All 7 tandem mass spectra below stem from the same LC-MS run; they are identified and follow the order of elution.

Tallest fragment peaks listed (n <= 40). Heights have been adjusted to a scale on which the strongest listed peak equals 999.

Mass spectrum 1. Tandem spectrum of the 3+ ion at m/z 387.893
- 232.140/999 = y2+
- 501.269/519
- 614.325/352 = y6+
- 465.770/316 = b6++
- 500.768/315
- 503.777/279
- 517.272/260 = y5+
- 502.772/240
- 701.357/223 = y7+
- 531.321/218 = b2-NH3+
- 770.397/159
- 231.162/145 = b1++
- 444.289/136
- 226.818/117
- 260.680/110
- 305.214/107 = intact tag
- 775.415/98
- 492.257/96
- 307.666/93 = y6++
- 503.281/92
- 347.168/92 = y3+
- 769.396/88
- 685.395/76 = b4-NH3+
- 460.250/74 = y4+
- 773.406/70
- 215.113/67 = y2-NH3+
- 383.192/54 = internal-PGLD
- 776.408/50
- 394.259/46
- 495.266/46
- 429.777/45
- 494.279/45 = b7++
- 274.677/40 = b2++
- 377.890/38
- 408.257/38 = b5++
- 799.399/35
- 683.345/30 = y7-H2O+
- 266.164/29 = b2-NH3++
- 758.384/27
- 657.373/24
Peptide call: (tmtpro)-RSPGLDGR - 0.99
Organism: Bdellovibrio bacteriovorus | Observed mass: 1160.657 Da

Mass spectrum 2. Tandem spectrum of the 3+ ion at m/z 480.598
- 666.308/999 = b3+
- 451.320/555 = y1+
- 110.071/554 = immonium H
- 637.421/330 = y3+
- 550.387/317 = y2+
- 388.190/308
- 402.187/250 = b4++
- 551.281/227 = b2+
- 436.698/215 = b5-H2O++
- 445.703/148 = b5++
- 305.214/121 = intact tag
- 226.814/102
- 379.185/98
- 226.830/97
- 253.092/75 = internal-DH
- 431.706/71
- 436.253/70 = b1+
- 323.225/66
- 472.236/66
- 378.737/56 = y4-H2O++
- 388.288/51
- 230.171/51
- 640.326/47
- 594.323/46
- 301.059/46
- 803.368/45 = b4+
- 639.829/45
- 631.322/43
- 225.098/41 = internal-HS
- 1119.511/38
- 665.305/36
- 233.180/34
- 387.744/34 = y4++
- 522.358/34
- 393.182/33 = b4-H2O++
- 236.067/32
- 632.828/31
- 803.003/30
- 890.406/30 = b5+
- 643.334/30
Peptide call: (tmtpro)-MDDHSVK(tmtpro) - 0.99
Organism: Bdellovibrio bacteriovorus | Observed mass: 1438.772 Da

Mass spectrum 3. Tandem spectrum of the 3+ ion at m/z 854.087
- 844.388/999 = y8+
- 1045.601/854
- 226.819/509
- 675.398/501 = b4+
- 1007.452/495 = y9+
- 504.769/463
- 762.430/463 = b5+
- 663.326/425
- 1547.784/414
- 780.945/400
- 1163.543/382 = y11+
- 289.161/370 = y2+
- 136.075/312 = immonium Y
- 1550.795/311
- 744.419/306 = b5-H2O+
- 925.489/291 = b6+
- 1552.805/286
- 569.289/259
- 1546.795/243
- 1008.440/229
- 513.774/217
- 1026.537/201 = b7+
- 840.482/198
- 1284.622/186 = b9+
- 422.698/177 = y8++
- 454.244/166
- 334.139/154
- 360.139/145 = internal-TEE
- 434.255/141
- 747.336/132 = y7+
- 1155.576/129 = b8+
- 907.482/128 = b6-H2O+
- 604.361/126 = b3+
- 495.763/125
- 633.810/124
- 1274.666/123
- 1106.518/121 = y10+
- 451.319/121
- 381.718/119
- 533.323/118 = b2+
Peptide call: (tmtpro)-LDAASYTEELGVYPGQSADNR - 0.99
Organism: Bdellovibrio bacteriovorus | Observed mass: 2559.239 Da

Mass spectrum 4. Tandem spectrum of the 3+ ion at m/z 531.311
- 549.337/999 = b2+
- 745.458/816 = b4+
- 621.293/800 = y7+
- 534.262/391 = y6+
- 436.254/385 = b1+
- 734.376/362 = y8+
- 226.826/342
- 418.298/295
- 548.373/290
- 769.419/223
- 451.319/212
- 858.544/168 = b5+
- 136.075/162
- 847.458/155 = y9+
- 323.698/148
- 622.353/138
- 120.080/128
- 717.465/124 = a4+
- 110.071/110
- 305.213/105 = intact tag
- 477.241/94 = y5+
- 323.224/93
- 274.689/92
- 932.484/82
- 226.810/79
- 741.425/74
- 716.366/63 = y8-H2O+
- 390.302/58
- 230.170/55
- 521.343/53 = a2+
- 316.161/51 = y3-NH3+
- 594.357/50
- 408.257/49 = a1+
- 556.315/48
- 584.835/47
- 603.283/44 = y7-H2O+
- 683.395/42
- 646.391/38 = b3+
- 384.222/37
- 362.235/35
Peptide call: (tmtpro)-MIPVILSGGSGTR - 0.99
Organism: Bdellovibrio bacteriovorus | Observed mass: 1590.911 Da

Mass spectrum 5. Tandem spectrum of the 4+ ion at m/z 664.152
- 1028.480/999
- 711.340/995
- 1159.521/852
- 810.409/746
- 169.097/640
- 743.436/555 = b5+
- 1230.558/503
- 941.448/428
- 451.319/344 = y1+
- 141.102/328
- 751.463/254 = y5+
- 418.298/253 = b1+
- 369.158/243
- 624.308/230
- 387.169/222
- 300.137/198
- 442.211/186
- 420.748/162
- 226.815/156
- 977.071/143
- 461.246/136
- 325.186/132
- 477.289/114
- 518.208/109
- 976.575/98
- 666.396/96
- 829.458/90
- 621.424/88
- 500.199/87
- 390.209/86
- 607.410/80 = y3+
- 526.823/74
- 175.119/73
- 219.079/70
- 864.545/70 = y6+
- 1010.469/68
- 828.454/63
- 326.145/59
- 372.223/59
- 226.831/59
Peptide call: (tmtpro)-IPGGNPIVAASAPVQLISGGVK(tmtpro) - 0.90
Organism: Bdellovibrio bacteriovorus | Observed mass: 2652.579 Da

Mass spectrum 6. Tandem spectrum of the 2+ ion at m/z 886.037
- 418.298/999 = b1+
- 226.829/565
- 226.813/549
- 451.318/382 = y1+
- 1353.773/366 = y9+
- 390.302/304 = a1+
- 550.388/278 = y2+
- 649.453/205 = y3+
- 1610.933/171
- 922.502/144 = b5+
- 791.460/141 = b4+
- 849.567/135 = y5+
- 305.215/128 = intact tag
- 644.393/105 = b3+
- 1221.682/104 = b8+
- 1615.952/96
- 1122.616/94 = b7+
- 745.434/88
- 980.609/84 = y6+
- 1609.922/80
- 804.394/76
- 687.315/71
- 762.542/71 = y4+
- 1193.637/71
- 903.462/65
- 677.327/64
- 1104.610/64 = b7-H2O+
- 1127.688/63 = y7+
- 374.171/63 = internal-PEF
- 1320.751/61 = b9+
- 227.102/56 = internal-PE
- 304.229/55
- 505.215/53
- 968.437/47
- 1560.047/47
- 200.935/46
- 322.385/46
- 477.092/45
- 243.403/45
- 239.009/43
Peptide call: (tmtpro)-LPEFMSLVVK(tmtpro) - 0.99
Organism: Bdellovibrio bacteriovorus | Observed mass: 1770.059 Da

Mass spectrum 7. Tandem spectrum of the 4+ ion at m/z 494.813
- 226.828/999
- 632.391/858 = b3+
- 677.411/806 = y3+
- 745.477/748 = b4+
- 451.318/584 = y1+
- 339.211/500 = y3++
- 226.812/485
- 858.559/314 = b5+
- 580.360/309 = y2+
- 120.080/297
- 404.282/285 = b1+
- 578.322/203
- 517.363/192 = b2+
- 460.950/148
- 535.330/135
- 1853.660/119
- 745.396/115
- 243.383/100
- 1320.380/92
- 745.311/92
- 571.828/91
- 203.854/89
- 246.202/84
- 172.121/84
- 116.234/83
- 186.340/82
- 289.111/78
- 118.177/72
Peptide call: (tmtpro)-VLDLLQTVIPEK(tmtpro) - 0.99
Organism: Bdellovibrio bacteriovorus | Observed mass: 1975.223 Da

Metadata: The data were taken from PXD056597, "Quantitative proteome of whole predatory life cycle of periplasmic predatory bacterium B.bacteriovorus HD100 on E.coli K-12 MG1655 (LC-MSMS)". Source organism: Bdellovibrio bacteriovorus HD100. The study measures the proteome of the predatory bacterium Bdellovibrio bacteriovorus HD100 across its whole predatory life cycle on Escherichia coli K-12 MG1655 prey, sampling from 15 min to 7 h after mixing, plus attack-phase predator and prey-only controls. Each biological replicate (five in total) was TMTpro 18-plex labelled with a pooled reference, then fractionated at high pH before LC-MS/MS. The sample: strain: HD100 and K-12 MG1655; material: cell pellet; genotype: wild type; medium: Ca/HEPES buffer. Proteolytic enzyme: trypsin. Instrument: Orbitrap Fusion Lumos.